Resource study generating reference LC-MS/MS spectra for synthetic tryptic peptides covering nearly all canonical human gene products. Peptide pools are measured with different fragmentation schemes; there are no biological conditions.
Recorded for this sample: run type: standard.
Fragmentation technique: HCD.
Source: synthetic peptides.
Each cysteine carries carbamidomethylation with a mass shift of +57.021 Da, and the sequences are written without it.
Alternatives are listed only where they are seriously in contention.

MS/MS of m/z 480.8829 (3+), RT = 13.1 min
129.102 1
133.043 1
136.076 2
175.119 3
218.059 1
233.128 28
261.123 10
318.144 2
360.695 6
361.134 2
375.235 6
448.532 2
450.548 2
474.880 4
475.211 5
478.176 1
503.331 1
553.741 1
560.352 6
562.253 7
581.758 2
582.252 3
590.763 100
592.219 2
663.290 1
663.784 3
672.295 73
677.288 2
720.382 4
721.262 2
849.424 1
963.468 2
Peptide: PYGCNECGKTVR (confidence 99%)
Molecular formula: C58H93N19O20S2; Explained intensity: 98%; Backbone bonds with an ion: 10 of 11; Observed mass: 1439.627 Da
Matched peaks: 133.043 (imm(C(cam))), 136.076 (imm(Y)), 175.119 (y1+), 218.059 (internal-GC), 233.128 (a2+), 261.123 (b2+), 318.144 (b3+), 360.695 (y6++), 375.235 (y3+), 448.532 (y11+++), 474.880 (p-H2O+++), 475.211 (p-NH3+++), 478.176 (b4+), 503.331 (y4+), 553.741 (y9-NH3++), 560.352 (y5+), 562.253 (y9++), 581.758 (y10-H2O++), 582.252 (y10-NH3++), 590.763 (y10++), 592.219 (b5+), 663.290 (y11-H2O++), 663.784 (y11-NH3++), 672.295 (y11++), 720.382 (y6+), 721.262 (b6+), 849.424 (y7+), 963.468 (y8+)